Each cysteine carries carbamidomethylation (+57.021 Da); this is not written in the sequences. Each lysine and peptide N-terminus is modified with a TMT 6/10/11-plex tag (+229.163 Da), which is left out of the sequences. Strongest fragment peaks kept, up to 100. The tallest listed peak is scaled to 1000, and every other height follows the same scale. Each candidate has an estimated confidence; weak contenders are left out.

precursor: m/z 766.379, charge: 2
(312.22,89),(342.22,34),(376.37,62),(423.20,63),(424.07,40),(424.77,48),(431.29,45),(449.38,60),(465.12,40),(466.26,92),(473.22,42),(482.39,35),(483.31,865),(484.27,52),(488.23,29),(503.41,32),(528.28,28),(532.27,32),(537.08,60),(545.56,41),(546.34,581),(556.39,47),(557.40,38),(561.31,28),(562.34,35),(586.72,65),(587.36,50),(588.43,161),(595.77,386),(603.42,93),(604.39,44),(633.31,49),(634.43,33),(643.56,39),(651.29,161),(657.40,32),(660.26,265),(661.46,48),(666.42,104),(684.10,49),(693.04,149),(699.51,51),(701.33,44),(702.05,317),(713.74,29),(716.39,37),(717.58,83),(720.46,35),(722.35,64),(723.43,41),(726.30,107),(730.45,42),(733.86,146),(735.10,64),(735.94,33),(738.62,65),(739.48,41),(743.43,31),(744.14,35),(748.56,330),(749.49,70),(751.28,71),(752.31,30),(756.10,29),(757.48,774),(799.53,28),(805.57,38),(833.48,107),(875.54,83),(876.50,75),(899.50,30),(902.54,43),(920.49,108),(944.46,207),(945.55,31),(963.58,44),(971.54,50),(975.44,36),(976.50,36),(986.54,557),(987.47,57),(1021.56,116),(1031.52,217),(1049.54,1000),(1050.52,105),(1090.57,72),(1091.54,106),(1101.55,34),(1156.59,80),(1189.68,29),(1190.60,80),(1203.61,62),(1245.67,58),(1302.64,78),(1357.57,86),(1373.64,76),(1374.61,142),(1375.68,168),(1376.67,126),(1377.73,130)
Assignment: GGSDSSLSEPGPGR
Match confidence: 99%
Other candidates: none close
Chemical formula: C59[13C]4H103N18[15N]O25; Share of listed intensity explained: 47%; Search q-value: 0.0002; Organism: Homo sapiens; Order not fixed by the main ion series: G2-S3, P10-G11, P12-G13
Marked peaks:
483.31	y5
899.50	y9
986.54	y10 +S
1101.55	y11 +D
1245.67	y13 +GS
431.29	b3 +GGS
546.34	b4 +D
633.31	b5 +S
720.46	b6 +S
833.48	b7 +L
920.49	b8 +S
1049.54	b9 +E
1203.61	b11 +PG
1357.57	b13 +PG
312.22	y3-NH3
466.26	y5-NH3
528.28	b4-H2O
902.54	b8-H2O
1031.52	b9-H2O
1021.56	a9
757.48	precursor-H2O²⁺
484.27	y5 13C
987.47	y10 13C
1050.52	b9 13C

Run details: The sample derives from Homo sapiens. Digest: trypsin. How were the spectra acquired? On Orbitrap Fusion Lumos, using CID. Fragment m/z values are accurate only to about 0.5.